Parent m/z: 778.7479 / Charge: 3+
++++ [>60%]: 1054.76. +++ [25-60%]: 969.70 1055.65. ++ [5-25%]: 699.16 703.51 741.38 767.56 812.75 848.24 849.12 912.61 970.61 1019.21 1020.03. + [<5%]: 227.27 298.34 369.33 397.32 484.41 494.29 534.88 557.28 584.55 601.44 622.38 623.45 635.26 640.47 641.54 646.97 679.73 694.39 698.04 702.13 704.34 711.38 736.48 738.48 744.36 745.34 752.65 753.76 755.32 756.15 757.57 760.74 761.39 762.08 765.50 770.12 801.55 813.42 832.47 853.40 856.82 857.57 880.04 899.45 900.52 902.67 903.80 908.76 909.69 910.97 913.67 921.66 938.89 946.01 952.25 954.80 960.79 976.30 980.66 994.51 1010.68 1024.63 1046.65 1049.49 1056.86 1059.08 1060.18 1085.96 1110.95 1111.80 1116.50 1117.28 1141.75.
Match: LIAVNEANLDNVTHEEAVAALK
Estimated confidence: near certain, 99%
Next best: none
Monoisotopic mass: 2333.2227 Da; Share of listed intensity explained: 53%; Observed mass: 2333.222 Da; Order taken from the database: N11-K22
Annotated peaks: 369.33 (a(4)); 641.54 (y(12)++); 699.16 (y(13)++); 703.51 (y(20)+++); 755.32 (y(14)++); 812.75 (y(15)++); 813.42 (y(8)-NH3); 848.24 (y(16)++); 912.61 (y(17)++); 969.70 (y(18)++); 1019.21 (y(19)++); 1054.76 (y(20)++)

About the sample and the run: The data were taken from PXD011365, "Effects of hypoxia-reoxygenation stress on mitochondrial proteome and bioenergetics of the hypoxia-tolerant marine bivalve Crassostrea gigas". Sampled organism(s): Magallana gigas. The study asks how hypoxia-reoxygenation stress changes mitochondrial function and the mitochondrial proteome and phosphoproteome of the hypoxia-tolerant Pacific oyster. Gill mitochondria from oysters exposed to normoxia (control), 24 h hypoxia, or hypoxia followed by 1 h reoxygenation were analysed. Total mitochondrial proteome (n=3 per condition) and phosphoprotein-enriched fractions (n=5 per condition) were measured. Sample details: material: gill mitochondria; extract: phosphoprotein-enriched mitochondrial proteins. The digestion used trypsin. Fragment m/z values are accurate only to about 0.5.